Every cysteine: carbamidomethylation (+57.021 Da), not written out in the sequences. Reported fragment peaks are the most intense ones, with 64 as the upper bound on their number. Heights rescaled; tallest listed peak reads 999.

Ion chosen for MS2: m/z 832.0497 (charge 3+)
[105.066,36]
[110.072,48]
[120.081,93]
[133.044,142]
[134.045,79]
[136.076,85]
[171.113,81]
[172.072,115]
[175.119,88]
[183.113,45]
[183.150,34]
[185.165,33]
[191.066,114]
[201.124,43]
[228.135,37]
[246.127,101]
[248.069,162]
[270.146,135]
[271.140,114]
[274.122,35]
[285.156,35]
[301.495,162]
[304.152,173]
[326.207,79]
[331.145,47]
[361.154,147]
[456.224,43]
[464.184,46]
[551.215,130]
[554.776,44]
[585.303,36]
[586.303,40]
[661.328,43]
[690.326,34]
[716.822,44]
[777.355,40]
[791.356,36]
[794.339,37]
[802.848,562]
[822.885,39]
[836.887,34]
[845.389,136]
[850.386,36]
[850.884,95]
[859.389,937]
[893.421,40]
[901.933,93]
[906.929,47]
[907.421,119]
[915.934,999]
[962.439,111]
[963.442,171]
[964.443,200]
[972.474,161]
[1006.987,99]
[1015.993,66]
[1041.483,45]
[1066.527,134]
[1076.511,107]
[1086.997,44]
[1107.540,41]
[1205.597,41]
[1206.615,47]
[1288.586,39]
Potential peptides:
#1 GNVANPHTSHCLGSGDILISCLGD 0.99
Mods: only the fixed ones
Monoisotopic mass: 2493.1377 Da
Precursor mass error: -4.2 ppm
Bonds covered: 14 of 23
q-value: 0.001
Precursor neutral mass: 2493.127 Da
Specificity: one end was not made by the enzyme
Stretches of unproven order: G1-N2, A4-N5, P6-H7, T8-L12, G13-S14, G15-D16
Assignments: y1 134.045, y2 191.066, y3 304.152, y4 464.184, y5 551.215, b2 172.072, b3 271.140, b5 456.224, b7 690.326, b12 1288.586, b14++ 716.822, b16++ 802.848, b17++ 859.389, b18++ 915.934, b19++ 972.474, b20++ 1015.993, y18-H2O++ 962.439, b16-NH3++ 794.339, b17-H2O++ 850.386, b17-NH3++ 850.884, b18-H2O++ 906.929, b18-NH3++ 907.421, b20-H2O++ 1006.987, b21-H2O++ 1086.997, internal-VA 171.113, internal-IS-H2O 183.113, internal-IS 201.124, internal-CL-CO 246.127, internal-SC 248.069, internal-CL 274.122, internal-NVA 285.156, internal-CLG 331.145, internal-ISC 361.154, immonium H 110.072, immonium C(cam) 133.044

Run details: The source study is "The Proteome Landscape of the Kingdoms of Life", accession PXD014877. Sample details: organism: Gallus gallus; fraction: high-pH fraction 7. The protein sample was treated with trypsin for digestion. Precursors were fragmented using HCD; instrument: Q Exactive.